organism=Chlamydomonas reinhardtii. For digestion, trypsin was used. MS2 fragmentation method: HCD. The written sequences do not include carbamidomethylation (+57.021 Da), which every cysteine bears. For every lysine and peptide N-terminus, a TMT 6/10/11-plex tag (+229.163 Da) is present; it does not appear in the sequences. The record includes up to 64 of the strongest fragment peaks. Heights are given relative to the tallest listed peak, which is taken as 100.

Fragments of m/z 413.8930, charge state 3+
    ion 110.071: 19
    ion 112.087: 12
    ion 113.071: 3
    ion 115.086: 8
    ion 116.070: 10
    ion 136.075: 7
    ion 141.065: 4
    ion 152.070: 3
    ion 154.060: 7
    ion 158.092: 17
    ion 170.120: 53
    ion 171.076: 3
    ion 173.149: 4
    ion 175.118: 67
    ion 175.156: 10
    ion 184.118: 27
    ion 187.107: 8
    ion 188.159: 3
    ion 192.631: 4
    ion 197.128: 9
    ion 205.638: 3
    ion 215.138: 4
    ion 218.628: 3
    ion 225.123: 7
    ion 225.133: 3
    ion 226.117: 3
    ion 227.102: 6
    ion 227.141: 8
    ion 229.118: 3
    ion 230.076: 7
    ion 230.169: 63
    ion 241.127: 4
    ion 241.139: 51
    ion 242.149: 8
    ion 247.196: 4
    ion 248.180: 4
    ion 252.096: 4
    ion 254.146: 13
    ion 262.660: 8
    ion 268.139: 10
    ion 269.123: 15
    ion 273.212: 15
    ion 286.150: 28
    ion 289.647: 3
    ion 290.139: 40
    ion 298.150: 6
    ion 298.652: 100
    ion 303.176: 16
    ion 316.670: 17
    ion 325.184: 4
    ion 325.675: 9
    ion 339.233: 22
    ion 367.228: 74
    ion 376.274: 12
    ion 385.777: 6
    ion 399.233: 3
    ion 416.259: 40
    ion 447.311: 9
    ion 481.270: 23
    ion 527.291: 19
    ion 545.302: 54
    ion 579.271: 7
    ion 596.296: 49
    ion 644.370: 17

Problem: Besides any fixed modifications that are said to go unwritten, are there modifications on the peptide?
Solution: Modifications to report: none.

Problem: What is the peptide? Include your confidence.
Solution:
* HNDVELQR, 0.99

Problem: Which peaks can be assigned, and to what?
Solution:
175.118,y1
303.176,y2
416.259,y3
545.302,y4
644.370,y5
367.228,b1
184.118,b1^2+
481.270,b2
241.139,b2^2+
596.296,b3
298.652,b3^2+
158.092,y1-NH3
286.150,y2-NH3
399.233,y3-NH3
527.291,y4-H2O
579.271,b3-NH3
289.647,b3-H2O^2+
290.139,b3-NH3^2+
339.233,a1
229.118,int VE
230.076,int ND
242.149,int LQ
110.071,imm H
112.087,imm R-NH3
230.169,whole tag

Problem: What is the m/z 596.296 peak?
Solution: At m/z 596.296: b3, corresponding to the first 3 residues (HND), charge 1+.